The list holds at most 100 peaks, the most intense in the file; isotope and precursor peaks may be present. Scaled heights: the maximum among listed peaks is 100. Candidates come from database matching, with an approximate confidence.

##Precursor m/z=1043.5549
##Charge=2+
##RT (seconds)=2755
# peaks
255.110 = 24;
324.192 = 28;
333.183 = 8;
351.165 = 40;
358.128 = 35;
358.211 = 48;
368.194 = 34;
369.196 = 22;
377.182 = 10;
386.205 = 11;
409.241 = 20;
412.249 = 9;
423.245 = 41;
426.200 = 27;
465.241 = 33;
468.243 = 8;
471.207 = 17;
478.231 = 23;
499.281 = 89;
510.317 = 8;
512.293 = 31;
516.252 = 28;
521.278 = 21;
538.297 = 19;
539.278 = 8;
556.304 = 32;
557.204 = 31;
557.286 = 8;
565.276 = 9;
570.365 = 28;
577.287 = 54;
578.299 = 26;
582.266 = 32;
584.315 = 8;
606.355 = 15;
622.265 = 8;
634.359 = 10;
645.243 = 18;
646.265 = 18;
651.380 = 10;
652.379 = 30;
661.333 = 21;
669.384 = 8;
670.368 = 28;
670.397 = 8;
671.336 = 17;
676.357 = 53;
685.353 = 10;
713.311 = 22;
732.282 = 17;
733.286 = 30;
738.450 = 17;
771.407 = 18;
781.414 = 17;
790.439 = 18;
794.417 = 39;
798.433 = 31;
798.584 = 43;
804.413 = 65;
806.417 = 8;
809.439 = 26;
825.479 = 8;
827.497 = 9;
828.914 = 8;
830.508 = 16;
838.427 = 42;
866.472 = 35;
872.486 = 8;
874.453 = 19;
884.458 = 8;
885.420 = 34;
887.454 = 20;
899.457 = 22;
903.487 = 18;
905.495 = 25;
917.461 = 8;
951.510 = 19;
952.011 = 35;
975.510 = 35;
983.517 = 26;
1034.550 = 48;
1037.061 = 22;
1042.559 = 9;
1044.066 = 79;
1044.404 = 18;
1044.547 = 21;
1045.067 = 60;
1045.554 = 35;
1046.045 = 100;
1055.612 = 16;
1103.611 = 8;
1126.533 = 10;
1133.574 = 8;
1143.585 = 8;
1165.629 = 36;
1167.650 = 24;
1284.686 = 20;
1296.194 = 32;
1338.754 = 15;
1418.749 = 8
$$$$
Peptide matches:
- NASILGLGEQSIVQVVTDSR, probability 99%
Formula: C88H152N26O32
Mass error: -5.4 ppm
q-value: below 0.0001
Order not fixed by the main ion series: N1-I4, G8-Q10, S11-I12, D18-R20
Peak assignments: 377.182 (y3), 478.231 (y4), 577.287 (y5), 676.357 (y6), 804.413 (y7), 903.487 (y8), 1103.611 (y10), 794.417 (y15(2+)), 386.205 (b4), 499.281 (b5), 556.304 (b6), 669.384 (b7), 983.517 (b10), 255.110 (b3-18), 368.194 (b4-18), 538.297 (b6-18), 539.278 (b6-17), 651.380 (b7-18), 652.379 (b7-17), 838.427 (b9-17), 1165.629 (b12-18), 1034.550 (prec-18(2+))

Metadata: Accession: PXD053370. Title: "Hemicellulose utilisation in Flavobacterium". Origin (species): Flavobacterium sp. F52. Sample details: strain: DSM2064 (UW101); material: whole cells; medium: minimal A medium with xyloglucan. The protease used was trypsin. Data acquired on Orbitrap Fusion.